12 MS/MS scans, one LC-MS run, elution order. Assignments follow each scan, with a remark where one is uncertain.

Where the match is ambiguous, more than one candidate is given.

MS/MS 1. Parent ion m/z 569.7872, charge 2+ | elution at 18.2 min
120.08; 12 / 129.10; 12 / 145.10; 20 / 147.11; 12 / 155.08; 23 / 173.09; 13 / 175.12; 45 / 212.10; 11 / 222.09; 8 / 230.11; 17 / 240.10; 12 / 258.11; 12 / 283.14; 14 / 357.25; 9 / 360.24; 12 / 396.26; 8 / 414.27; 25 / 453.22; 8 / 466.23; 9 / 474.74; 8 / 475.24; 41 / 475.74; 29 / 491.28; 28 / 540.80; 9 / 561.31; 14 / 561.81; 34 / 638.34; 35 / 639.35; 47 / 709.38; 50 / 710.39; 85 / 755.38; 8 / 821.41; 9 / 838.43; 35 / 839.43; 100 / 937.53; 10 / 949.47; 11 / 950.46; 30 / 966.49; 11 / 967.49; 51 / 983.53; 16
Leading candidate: ATQEAFMK(cam)R [medium, 75%]
Ions assigned:
175.12	y1
360.24	y2
491.28	y3
638.34	y4
709.38	y5
838.43	y6
966.49	y7
173.09	b2
949.47	y7-NH3
474.74	y7-H2O++
155.08	b2-H2O
283.14	b3-H2O
145.10	a2
120.08	Imm-F

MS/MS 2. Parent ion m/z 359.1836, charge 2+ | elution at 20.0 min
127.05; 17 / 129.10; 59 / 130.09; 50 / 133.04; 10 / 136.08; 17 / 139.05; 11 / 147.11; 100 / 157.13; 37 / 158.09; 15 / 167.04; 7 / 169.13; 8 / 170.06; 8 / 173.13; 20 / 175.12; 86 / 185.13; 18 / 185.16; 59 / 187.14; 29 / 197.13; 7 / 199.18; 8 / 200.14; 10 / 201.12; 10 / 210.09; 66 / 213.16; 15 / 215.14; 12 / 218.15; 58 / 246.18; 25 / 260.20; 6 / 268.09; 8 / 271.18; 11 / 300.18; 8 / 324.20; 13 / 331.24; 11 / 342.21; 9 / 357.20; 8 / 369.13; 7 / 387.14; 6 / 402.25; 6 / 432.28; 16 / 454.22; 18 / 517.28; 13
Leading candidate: D(-h2o)GMTIAK [medium, 80%]
Ions assigned:
147.11	y1
218.15	y2
331.24	y3
432.28	y4
387.14	b4
129.10	y1-H2O
130.09	y1-NH3
200.14	y2-H2O
201.12	y2-NH3
369.13	b4-H2O
127.05	a2

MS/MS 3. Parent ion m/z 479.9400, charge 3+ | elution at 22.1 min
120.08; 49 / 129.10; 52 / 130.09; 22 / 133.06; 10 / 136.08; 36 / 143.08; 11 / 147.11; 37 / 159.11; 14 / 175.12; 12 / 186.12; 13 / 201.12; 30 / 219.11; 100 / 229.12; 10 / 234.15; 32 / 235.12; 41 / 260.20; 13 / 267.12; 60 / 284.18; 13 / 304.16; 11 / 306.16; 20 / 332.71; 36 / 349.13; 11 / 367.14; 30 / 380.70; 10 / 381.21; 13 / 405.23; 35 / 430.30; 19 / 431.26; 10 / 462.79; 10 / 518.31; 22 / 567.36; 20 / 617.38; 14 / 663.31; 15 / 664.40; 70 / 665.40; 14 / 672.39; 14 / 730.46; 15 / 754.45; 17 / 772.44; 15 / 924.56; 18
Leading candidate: AAEEIGIK(cam)ATHIK [very low, 35%]; else AAEEIGIKATH(cam)IK [very low, 5%]
Ions assigned, taking the likeliest candidate:
147.11	y1
260.20	y2
754.45	y6
924.56	y8
462.79	y8++
143.08	b2
129.10	y1-H2O
130.09	y1-NH3

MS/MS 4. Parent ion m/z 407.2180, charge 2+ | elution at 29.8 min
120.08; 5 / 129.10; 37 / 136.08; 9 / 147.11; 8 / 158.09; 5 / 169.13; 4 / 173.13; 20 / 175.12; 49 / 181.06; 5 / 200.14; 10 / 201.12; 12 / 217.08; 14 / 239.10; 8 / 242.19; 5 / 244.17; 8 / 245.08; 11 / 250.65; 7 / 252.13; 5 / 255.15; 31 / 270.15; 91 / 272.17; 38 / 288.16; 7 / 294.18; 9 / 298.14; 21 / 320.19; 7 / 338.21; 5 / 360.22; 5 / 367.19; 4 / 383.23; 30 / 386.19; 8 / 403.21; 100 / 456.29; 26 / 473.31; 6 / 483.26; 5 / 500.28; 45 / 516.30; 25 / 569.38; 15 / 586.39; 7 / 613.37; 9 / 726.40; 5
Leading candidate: SD(-h2o)LLMPR [medium, 70%]; else S(-h2o)DLLMPR [very low, 15%]
From protein: Alcohol dehydrogenase 1 (Adh1, P00329)
Ions assigned, taking the likeliest candidate:
175.12	y1
272.17	y2
403.21	y3
516.30	y4
726.40	y6
298.14	b3
158.09	y1-NH3
255.15	y2-NH3
386.19	y3-NH3
270.15	a3

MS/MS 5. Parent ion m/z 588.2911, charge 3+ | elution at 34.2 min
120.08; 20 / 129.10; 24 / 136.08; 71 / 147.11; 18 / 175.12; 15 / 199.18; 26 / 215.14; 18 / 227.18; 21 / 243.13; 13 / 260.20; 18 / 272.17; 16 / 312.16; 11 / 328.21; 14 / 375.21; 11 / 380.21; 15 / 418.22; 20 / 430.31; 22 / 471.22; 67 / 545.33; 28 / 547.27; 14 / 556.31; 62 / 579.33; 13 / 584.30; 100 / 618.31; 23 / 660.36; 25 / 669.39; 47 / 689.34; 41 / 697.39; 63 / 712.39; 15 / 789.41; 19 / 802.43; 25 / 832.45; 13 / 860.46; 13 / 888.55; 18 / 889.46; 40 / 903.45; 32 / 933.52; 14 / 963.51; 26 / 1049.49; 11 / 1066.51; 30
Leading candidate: SGVEAMNK(cam)SLAAEWGR [very low, 30%]
Ions assigned:
175.12	y1
418.22	y3
618.31	y5
689.34	y6
802.43	y7
889.46	y8

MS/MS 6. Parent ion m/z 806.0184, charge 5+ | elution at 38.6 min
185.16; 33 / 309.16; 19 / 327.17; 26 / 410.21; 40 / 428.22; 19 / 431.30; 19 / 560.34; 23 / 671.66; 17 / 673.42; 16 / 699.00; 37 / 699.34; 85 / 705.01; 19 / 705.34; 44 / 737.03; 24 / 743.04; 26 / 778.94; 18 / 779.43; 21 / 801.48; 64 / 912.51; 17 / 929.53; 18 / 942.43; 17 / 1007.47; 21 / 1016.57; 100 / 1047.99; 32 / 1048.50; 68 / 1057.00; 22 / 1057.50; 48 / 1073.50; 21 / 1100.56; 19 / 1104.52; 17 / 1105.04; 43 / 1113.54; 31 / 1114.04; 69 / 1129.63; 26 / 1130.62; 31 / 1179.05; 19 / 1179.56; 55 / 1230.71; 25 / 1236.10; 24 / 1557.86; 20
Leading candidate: VISHAISEHVEDAGVHSGDATLMLPTQTISQGAIEK(cam)VK [very low, 35%]
Ions assigned:
431.30	y3
560.34	y4
673.42	y5
801.48	y7
929.53	y8
1016.57	y9
1230.71	y11
778.94	y14++
1057.00	b21++
705.01	b21+++
1113.54	b22++
1179.05	b23++
912.51	y8-NH3
1047.99	b21-H2O++
1104.52	b22-H2O++
185.16	a2
309.16	internal PTQ-H2O
327.17	internal PTQ
705.34	b21+++ isotope
1048.50	b21-H2O++ isotope
1057.50	b21++ isotope
1105.04	b22-H2O++ isotope
1114.04	b22++ isotope

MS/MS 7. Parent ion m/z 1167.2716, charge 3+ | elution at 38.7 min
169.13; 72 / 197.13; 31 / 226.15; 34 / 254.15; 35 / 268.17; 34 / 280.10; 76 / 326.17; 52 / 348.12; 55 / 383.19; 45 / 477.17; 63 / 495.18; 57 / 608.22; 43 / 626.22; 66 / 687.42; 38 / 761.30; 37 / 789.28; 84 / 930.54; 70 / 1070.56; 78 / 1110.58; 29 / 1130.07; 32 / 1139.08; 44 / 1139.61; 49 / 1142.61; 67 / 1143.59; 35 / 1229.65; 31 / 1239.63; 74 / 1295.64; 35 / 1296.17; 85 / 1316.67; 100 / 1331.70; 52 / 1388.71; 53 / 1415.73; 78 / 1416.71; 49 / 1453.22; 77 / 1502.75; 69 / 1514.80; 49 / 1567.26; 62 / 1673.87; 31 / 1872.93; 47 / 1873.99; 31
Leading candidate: unidentified

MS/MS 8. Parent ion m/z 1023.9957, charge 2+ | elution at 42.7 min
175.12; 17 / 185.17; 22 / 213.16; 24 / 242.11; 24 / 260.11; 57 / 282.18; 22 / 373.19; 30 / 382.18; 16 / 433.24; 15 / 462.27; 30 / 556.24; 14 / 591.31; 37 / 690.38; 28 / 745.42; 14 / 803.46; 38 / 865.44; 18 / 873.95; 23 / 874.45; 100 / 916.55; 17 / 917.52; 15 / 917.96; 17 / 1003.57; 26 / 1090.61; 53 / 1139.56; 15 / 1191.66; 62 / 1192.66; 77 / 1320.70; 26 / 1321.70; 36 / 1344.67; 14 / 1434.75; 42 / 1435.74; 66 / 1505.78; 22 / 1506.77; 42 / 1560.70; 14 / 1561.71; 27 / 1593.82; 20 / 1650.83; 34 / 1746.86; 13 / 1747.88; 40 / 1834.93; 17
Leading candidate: VC(cam)LIGC(cam)GFSSGYGAAINTAK selected as M+1 [fairly high, 90%]
Modifications: carbamidomethylation on C2 and carbamidomethylation on C6 | Molecular formula: C88H140N24O28S2 | Monoisotopic mass: 2044.9710 Da | Intensity explained: 14% | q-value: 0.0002 | From protein: All-trans-retinol dehydrogenase [NAD(+)] ADH4 (Adh4, Q9QYY9) | Order not shown by the fragments: V1-C2, G5-F8, S9-Y12, G13-I16, N17-K20
Ions assigned:
433.24	y4
745.42	y8
1139.56	y12
1560.70	y16
260.11	b2
373.19	b3
1561.71	y16 isotope

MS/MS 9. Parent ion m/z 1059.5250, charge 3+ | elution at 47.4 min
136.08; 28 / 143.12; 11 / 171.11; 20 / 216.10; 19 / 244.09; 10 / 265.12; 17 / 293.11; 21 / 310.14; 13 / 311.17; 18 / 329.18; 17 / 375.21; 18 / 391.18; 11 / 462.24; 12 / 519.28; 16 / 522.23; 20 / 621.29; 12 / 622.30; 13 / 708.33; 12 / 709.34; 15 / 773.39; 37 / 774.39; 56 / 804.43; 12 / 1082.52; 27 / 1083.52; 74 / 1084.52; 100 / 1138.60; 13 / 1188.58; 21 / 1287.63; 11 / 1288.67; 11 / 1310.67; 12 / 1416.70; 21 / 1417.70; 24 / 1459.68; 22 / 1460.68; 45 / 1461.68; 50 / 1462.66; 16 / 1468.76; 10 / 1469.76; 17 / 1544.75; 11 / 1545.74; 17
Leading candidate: YELELRPTGEVEQ(deam)YSATATYELLKEDK [very low, 30%]; else YELELRPTGEVEQYSATATYELLKEDK selected as M+1 [very low, 10%]
Ions assigned, taking the likeliest candidate:
391.18	y3
519.28	y4
1138.60	y9
1310.67	y11
1468.76	y13
293.11	b2
804.43	b6
1188.58	b10
1287.63	b11
1416.70	b12
1545.74	b13
773.39	b13++
265.12	a2
136.08	Imm-Y
1417.70	b12 isotope
1469.76	y13 isotope

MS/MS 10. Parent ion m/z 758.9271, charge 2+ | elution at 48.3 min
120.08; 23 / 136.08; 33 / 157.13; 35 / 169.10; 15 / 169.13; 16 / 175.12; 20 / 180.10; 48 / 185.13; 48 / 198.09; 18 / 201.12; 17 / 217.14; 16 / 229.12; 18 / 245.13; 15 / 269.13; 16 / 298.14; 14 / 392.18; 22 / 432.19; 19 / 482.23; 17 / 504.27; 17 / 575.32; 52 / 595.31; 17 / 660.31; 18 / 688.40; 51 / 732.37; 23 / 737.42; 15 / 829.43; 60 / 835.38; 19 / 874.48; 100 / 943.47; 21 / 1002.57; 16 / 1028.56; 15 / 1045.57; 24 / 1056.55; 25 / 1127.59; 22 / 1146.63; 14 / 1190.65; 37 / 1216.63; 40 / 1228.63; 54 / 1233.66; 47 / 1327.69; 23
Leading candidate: ALVSTK(carb)WLAESIR [fairly high, 90%]
Modifications: carbamylation on K6 | Molecular formula: C68H113N19O20 | Monoisotopic mass: 1515.8409 Da | Intensity explained: 43% | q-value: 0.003 | From protein: Thiosulfate sulfurtransferase (Tst, P52196) | Order not shown by the fragments: A1-L2, E10-I12
Ions assigned:
175.12	y1
504.27	y4
575.32	y5
688.40	y6
874.48	y7
1045.57	y8
1146.63	y9
1233.66	y10
185.13	b2
1028.56	y8-NH3
1216.63	y10-NH3
157.13	a2
201.12	internal SI

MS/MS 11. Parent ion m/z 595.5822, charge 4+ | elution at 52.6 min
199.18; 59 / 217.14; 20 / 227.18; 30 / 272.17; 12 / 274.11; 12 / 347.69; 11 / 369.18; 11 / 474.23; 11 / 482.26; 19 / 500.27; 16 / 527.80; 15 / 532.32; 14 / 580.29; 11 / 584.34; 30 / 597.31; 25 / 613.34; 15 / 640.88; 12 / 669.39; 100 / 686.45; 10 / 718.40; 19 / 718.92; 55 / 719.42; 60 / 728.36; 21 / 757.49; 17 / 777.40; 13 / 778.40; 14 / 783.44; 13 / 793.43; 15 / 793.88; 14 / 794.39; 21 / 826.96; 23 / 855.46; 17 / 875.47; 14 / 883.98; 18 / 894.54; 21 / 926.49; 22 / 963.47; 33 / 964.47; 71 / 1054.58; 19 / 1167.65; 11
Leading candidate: ILADSINSEVGILC(cam)HALQK(cam)IK [medium, 65%]; else ILADSINSEVGILC(cam)HALQKIK(cam) [very low, 5%]
Ions assigned, taking the likeliest candidate:
686.45	y5
757.49	y6
894.54	y7
1054.58	y8
527.80	y8++
1167.65	y9
584.34	y9++
640.88	y10++
669.39	y11++
718.92	y12++
783.44	y13++
826.96	y14++
883.98	y15++
227.18	b2
500.27	b5
875.47	y15-NH3++
482.26	b5-H2O
199.18	a2
719.42	y12++ isotope

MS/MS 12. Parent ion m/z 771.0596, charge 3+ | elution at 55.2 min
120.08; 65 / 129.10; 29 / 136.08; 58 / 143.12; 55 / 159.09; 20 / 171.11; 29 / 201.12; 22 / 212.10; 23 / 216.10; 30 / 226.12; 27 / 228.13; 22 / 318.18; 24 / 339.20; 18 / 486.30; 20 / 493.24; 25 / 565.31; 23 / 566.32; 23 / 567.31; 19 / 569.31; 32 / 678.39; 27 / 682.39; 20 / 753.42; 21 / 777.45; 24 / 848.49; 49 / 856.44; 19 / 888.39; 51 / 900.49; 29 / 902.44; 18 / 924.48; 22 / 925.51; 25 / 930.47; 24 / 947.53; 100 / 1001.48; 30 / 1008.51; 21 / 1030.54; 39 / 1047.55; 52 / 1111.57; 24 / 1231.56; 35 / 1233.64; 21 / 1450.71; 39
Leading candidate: GLGESGVFLGC(cam)SVFFAIHDAVK selected as M+1 [fairly high, 90%]
Modifications: carbamidomethylation on C11 | Molecular formula: C106H160N26O30S | Monoisotopic mass: 2309.1514 Da | Intensity explained: 40% | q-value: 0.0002 | From protein: Aldehyde oxidase 1 (Aox1, O54754) | Order not shown by the fragments: G1-L2, E4-L9, G10-C11, S12-V13, H18-K22
Ions assigned:
569.31	y5
682.39	y6
753.42	y7
900.49	y8
1047.55	y9
1233.64	y11
1450.71	y13
171.11	b2
228.13	b3
129.10	y1-H2O
1030.54	y9-NH3
565.31	y10-NH3++
143.12	a2
318.18	internal FLG
120.08	Imm-F

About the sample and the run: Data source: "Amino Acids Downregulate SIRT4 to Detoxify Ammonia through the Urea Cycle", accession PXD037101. Source species: Mus musculus. Sample details: material: liver; extract: carbamyl-lysine peptide immunoenrichment. The proteins had been digested by trypsin. Instrument = Orbitrap Fusion Lumos; fragmentation = HCD.